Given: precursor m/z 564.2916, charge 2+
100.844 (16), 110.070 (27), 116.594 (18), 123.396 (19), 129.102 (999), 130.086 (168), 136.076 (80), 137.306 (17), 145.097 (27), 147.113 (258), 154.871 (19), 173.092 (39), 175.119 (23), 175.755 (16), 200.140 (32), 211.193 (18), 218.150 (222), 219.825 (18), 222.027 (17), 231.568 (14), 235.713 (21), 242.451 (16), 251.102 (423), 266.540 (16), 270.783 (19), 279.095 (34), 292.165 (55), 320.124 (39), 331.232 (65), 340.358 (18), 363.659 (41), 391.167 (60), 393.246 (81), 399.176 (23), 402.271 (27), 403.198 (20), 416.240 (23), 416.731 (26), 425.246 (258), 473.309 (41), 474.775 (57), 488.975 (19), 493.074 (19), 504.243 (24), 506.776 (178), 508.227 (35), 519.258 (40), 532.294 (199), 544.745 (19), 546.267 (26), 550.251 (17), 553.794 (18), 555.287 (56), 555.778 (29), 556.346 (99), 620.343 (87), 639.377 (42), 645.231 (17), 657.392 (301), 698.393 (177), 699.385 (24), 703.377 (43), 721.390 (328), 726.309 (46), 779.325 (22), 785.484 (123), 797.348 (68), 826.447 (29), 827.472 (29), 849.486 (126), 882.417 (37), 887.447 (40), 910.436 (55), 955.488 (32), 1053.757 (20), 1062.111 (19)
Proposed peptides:
1. DYKTM(+15.99)AALAK (99%)
Molecular formula: C49H82N12O16S
Monoisotopic mass: 1126.5692 Da
Matched intensity: 82%
Bond coverage: 9 of 9
Protein match: cAMP-dependent protein kinase type I-alpha regulatory subunit (PRKAR1A, P10644)
Location: 121-130
Species: Homo sapiens
Precursor neutral mass: 1126.569 Da
Order not fixed by the main ion series: none
Ions assigned:
ion	m/z
y1	147.113
y2	218.150
y3	331.232
y4	402.271
y5	473.309
y6	620.343
y7	721.390
y8	849.486
y8^2	425.246
y9^2	506.776
b2	279.095
b6	726.309
b6^2	363.659
b7	797.348
b7^2	399.176
b8	910.436
y1-18	129.102
y1-17	130.086
y2-18	200.140
y6-64	556.346
y7-64	657.392
y7-18	703.377
y8-64	785.484
y8-64^2	393.246
y8-18^2	416.240
y8-17^2	416.731
y9-64^2	474.775
a2	251.102
prec-64^2	532.294
prec-18^2	555.287
prec-17^2	555.778
internal YK	292.165
internal TM(+15.99)A	320.124
internal TM(+15.99)AA	391.167
internal M(+15.99)AAL	403.198
immonium Y	136.076

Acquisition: The specimen is from Homo sapiens. Protein digestion was performed with trypsin. The method of fragmentation was HCD.